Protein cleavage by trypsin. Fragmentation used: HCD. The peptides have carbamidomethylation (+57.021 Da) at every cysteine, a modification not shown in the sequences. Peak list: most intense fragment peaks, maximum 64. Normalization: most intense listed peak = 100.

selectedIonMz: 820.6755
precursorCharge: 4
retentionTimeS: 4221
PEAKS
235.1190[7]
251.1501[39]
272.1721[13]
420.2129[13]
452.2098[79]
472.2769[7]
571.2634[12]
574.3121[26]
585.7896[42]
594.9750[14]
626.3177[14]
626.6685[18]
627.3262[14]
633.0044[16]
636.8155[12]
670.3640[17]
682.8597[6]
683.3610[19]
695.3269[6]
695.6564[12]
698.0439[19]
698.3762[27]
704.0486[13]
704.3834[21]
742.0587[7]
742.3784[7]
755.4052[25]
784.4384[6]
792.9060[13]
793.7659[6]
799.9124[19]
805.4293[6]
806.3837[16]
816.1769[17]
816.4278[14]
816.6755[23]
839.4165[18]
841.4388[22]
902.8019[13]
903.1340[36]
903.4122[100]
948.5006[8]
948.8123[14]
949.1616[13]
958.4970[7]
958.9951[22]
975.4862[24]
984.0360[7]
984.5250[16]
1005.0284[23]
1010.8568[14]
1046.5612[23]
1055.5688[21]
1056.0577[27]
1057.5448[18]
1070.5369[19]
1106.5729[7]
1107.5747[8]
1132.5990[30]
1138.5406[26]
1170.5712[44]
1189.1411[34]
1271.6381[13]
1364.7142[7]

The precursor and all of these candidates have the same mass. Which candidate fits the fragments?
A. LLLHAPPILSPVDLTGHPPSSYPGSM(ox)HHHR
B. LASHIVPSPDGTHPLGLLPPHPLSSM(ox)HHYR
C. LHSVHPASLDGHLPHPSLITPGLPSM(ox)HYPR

Answer: C
Matched b and y ions per candidate: 0 for A, 1 for B and 27 for C.

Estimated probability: 0.99
Peaks accounted for: 903.4122 y7; 452.2098 y7^2+; 1170.5712 y10; 585.7896 y10^2+; 251.1501 b2; 903.1340 y25^3+ 13C; 1189.1411 b23^2+; 1132.5990 b22^2+; 574.3121 b5; 755.4052 b22^3+; 816.6755 prec-NH3^4+ 13C; 1046.5612 b20-H2O^2+; 1005.0284 b19^2+; 841.4388 y15^2+; 704.3834 b20^3+ 13C; 1055.5688 b20^2+; 799.9124 b15^2+; 839.4165 y7-CH4SO; 1057.5448 b10; 670.3640 b19^3+; 816.1769 prec-H2O^4+; 626.3177 b12^2+; 816.4278 prec-NH3^4+; 594.9750 b17^3+; 272.1721 y2; 1271.6381 y11; 792.9060 y14^2+; 949.1616 b27^3+; 704.0486 b20^3+; 902.8019 y25^3+; 420.2129 y7-CH4SO^2+; 948.5006 b18^2+; 1107.5747 y10-CH4SO 13C; 1106.5729 y10-CH4SO; 958.4970 y17^2+; 1364.7142 b13; 235.1190 int(HP); 682.8597 b13^2+